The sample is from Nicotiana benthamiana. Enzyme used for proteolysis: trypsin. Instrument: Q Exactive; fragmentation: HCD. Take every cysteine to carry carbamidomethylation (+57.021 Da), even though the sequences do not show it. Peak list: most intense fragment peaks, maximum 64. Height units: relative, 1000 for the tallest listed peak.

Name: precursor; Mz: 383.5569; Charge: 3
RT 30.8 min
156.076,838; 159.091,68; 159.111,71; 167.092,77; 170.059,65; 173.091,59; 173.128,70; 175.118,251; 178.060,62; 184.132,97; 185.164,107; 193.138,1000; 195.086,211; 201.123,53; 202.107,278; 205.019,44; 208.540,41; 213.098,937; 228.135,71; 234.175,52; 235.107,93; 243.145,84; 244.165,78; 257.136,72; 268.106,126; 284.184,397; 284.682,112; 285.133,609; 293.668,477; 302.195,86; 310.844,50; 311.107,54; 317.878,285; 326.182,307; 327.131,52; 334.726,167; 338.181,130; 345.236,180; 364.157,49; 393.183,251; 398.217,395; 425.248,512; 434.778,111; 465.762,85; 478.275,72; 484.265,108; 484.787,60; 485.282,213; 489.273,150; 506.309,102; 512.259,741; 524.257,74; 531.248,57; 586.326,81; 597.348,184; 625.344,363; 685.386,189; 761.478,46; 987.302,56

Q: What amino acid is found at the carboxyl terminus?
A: Residue: histidine (H).

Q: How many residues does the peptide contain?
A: 10 amino acid residues.

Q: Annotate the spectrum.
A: y1 +H = 156.076; y2 +G = 213.098; y3 +I = 326.182; y4 +V = 425.248; b2 +FH = 285.133; b3 +I = 398.217; b4 +N = 512.259; b5 +I = 625.344; y2-H2O = 195.086; a2 = 257.136; a4 = 484.265; a5 = 597.348; internal IN = 228.135; internal HINI = 478.275

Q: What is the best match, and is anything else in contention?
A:
#1 FHINIVVIGH [very strong]

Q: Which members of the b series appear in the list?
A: b2, b3, b4 and b5.

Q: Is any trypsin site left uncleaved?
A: No missed cleavages.

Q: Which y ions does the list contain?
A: y1, y2, y3 and y4.